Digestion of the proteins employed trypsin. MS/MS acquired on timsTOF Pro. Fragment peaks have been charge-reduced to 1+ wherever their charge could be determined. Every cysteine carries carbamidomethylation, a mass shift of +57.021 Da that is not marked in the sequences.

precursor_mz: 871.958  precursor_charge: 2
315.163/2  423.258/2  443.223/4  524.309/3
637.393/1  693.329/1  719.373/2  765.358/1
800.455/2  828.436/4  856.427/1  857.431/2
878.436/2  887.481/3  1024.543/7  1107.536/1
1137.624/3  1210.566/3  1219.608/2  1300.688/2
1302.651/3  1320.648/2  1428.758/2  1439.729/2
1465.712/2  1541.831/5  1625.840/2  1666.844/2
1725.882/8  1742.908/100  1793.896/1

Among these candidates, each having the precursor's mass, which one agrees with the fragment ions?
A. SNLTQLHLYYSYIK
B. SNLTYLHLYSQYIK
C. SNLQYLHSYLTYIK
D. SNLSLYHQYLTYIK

C fits best. Matched b and y ion counts: 6 for A, 6 for B, 17 for C and 10 for D.

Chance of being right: 99%
Peaks accounted for: 315.16 b3; 423.26 y3; 443.22 b4; 524.31 y4; 637.39 y5; 719.37 b6; 800.46 y6; 828.44 y13 2+; 856.43 b7; 857.43 b7 M+1; 887.48 y7; 1024.54 y8; 1137.62 y9; 1219.61 b10; 1300.69 y10; 1302.65 b11-H2O; 1320.65 b11; 1428.76 y11; 1465.71 b12-H2O; 1541.83 y12; 1742.91 prec